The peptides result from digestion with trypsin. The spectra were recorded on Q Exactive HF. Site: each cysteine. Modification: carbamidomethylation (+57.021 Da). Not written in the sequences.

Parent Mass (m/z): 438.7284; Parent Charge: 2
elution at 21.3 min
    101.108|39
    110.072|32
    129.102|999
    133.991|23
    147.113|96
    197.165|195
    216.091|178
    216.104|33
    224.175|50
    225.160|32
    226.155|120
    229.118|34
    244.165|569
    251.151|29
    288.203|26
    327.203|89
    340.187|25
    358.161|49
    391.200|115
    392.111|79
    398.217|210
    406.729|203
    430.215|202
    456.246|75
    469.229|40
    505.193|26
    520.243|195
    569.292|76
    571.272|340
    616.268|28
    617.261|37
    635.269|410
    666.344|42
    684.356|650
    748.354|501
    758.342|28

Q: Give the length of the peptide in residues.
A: It contains 7 residues.

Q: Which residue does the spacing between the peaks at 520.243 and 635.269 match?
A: Gap: 115.026 | Match: aspartate (D) | Residue mass: 115.027

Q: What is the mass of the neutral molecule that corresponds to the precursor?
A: The expression (m/z − 1.00728) × 2 evaluates to 875.442 Da.

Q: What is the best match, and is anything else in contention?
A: KLDEM[Oxidation]PK
Match probability: 0.99

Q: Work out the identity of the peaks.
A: 147.113 y1, 244.165 y2, 391.200 y3, 520.243 y4, 635.269 y5, 748.354 y6, 129.102 y1-H2O, 226.155 y2-H2O, 327.203 y3-CH4SO, 456.246 y4-CH4SO, 571.272 y5-CH4SO, 617.261 y5-H2O, 684.356 y6-CH4SO, 224.175 b2-H2O, 225.160 b2-NH3, 340.187 b3-NH3, 469.229 b4-NH3, 569.292 b5-CH4SO, 616.268 b5-NH3, 666.344 b6-CH4SO, 101.108 a1, 406.729 precursor-CH4SO++, 430.215 precursor-NH3++, 358.161 internal LDE, 392.111 internal DEM[Oxidation], 505.193 internal LDEM[Oxidation]

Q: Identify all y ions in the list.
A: y1, y2, y3, y4, y5 and y6.